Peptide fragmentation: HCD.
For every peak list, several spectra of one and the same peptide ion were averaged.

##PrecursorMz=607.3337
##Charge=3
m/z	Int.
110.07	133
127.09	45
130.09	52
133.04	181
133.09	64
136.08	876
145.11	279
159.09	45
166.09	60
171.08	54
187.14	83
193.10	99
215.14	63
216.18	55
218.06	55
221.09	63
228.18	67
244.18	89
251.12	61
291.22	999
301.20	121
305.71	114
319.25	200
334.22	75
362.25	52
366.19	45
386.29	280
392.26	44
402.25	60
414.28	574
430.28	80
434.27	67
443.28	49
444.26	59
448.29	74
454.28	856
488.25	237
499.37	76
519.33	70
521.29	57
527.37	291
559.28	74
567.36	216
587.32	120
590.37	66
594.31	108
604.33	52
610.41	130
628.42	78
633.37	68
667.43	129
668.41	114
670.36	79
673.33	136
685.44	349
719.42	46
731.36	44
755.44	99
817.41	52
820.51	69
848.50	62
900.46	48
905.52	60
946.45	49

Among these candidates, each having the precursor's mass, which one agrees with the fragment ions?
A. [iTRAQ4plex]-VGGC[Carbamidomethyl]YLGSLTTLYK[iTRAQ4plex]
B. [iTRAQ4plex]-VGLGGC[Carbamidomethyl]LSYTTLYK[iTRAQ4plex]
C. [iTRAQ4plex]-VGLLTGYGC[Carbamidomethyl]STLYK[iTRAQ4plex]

(C)
A count of matched b and y ions gives 6 for A, 7 for B and 13 for C.

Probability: 0.99
Assigned peaks:
133.04 → immonium C(cam)
136.08 → immonium Y
145.11 → tag ion
187.14 → internal LT-CO
193.10 → internal GY-CO
215.14 → internal LT
216.18 → a1
218.06 → internal GC[Carbamidomethyl]
221.09 → internal GY
244.18 → b1
291.22 → y1
301.20 → b2
386.29 → a3
414.28 → b3
454.28 → y2
499.37 → a4
527.37 → b4
567.36 → y3
610.41 → b5-H2O
628.42 → b5
667.43 → b6-H2O
668.41 → y4
685.44 → b6
755.44 → y5
820.51 → a7
848.50 → b7
905.52 → b8